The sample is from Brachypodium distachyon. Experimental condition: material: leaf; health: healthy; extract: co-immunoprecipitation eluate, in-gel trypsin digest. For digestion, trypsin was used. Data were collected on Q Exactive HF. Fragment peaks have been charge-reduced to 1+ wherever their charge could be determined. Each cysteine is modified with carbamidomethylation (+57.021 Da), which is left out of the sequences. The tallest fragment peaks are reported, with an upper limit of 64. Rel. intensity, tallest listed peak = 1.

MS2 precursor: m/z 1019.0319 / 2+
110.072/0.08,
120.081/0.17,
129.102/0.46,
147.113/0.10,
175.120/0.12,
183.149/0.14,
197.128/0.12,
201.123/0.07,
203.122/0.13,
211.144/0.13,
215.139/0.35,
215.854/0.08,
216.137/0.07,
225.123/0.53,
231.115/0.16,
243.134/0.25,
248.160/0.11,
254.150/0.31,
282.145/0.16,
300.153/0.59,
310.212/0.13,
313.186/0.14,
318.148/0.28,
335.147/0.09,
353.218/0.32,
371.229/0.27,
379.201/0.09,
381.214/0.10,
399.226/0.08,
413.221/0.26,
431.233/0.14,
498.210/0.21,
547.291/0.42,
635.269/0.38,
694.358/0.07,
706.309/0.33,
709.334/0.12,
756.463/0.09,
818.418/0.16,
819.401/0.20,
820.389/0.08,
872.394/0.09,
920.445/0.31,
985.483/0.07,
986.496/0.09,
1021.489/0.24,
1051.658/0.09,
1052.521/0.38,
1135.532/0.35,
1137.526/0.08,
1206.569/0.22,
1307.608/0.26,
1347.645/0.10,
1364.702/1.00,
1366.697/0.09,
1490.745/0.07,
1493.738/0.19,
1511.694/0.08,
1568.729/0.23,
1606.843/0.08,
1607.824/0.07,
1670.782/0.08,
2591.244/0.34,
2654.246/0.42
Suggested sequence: MVSILEPSKPNFFPAMTK
Chance of being right: 99%
Formula: C94H149N21O25S2
Intensity explained: 32%
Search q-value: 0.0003
Observed mass: 2036.049 Da
Residues whose order the peaks leave open: M1-V2, P7-K9, P10-F12, P14-A15
Peak labels:
1364.702 y12
129.102 y1-H2O
547.291 y5
1052.521 y9
318.148 b3
413.221 b4-H2O
1493.738 y13
120.081 imm. F
231.115 b2
431.233 b4
313.186 internal PSK
203.122 a2
248.160 y2
147.113 y1
379.201 y3
1606.843 y14
694.358 y6